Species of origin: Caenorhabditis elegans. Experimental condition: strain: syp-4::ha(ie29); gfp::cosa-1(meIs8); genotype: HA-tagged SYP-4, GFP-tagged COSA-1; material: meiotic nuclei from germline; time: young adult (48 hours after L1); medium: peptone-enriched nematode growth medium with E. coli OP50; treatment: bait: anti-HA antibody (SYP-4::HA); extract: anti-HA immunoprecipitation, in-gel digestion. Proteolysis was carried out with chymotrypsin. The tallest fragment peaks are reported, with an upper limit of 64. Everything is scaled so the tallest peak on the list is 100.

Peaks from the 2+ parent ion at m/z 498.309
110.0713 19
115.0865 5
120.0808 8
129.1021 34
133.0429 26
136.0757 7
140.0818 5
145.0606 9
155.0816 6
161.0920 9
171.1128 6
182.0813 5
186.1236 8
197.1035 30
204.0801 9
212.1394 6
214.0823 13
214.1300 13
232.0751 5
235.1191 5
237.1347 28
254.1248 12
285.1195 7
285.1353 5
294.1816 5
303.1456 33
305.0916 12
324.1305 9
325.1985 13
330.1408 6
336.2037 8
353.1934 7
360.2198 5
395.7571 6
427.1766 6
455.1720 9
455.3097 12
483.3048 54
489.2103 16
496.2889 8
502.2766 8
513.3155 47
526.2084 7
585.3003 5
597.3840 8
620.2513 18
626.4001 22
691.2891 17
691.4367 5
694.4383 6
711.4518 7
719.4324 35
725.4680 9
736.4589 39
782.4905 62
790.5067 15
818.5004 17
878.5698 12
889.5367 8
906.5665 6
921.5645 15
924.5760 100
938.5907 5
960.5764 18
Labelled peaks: 161.0920 [y2] | 513.3155 [y5] | 626.4001 [y6] | 725.4680 [y7] | 782.4905 [y8] | 938.5907 [y9] | 214.1300 [b2] | 483.3048 [b5] | 736.4589 [b7] | 906.5665 [b9] | 496.2889 [y5-NH3] | 921.5645 [y9-NH3] | 197.1035 [b2-NH3] | 254.1248 [b3-NH3] | 353.1934 [b4-NH3] | 719.4324 [b7-NH3] | 360.2198 [b7-NH3++] | 818.5004 [b8-NH3] | 889.5367 [b9-NH3] | 455.3097 [a5] | 878.5698 [a9] | 171.1128 [internal VA]
Likeliest peptide: GRGVIPRVAA
Estimated confidence: confident, 99%
Modifications: none; Chemical formula: C43H78N16O11; Share of listed intensity explained: 44%; Bond coverage: 8 of 9; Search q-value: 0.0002; Precursor neutral mass: 994.603 Da; Residues whose order the peaks leave open: P6-R7